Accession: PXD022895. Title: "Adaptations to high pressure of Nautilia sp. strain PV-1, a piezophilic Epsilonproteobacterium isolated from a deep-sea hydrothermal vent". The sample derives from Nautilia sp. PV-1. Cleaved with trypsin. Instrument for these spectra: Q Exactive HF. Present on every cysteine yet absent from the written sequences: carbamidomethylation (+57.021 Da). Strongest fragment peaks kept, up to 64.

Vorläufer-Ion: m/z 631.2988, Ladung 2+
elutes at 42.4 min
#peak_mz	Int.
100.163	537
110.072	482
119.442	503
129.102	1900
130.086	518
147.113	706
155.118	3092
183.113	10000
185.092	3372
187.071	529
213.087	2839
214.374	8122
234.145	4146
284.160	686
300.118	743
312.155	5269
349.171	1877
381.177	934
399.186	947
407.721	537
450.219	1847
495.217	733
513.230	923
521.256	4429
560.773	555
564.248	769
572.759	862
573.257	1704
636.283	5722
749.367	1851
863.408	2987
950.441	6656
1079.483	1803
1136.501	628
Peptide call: (+26.02)-VGESNLDATDSK, probability 0.90
Mods: an acetaldehyde adduct on the N-terminus
Precursor error: -0.3 ppm
Cleavages seen: 11 of 11
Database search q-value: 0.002
Neutral mass: 1260.583 Da
Annotated peaks: 129.10 (y1-H2O), 130.09 (y1-NH3), 147.11 (y1), 155.12 (a2), 183.11 (b2), 187.07 (internal GE), 234.15 (y2), 284.16 (a3), 312.16 (b3), 349.17 (y3), 381.18 (b4-H2O), 399.19 (b4), 450.22 (y4), 495.22 (b5-H2O), 513.23 (b5), 521.26 (y5), 636.28 (y6), 749.37 (y7), 863.41 (y8), 950.44 (y9), 1079.48 (y10), 1136.50 (y11)